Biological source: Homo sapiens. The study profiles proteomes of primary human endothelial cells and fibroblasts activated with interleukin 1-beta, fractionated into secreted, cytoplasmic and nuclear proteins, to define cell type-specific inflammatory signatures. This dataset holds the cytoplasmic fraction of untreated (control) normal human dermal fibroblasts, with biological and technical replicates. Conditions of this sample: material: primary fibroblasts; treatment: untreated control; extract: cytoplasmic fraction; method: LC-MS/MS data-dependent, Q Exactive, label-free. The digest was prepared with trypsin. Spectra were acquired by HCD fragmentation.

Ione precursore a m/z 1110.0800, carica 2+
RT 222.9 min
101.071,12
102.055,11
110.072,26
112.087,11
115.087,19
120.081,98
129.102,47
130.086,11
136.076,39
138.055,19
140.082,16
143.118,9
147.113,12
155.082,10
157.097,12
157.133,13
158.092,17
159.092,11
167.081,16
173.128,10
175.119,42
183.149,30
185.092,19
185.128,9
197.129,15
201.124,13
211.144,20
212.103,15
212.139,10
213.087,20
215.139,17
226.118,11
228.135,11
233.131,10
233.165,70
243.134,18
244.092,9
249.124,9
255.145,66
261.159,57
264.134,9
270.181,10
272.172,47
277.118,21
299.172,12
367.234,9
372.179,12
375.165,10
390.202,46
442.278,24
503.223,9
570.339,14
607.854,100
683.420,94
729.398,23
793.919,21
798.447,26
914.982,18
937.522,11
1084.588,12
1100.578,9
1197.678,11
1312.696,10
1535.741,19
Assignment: LFELEEQDLFRDIQGLPR picked at isotope +1, probability 0.90
Modifications: none
Chemical formula: C100H156N26O31
Residues whose order the peaks leave open: L1-F2, L4-E5, Q7-D8, L9-R11, G15-L16
Assigned peaks: Imm-Q at 101.07, Imm-E at 102.06, Imm-R-NH3 at 112.09, Imm-F at 120.08, y1-NH3 at 158.09, y1 at 175.12, int. LP-CO at 183.15, int. LP at 211.14, int. EL-CO at 215.14, a2 at 233.17, int. EL at 243.13, int. QD at 244.09, int. FE-CO at 249.12, y2-NH3 at 255.15, b2 at 261.16, y2 at 272.17, int. FE at 277.12, int. IQG at 299.17, int. ELE at 372.18, b3 at 390.20, y4 at 442.28, y5 at 570.34, y10²⁺ at 607.85, y6 at 683.42, y12²⁺ at 729.40, y13²⁺ at 793.92, y7 at 798.45, y15²⁺ at 914.98, y8-NH3 at 937.52, y9-NH3 at 1084.59, precursor-H2O²⁺ at 1100.58, y10-NH3 at 1197.68, y11-NH3 at 1312.70, b12 at 1535.74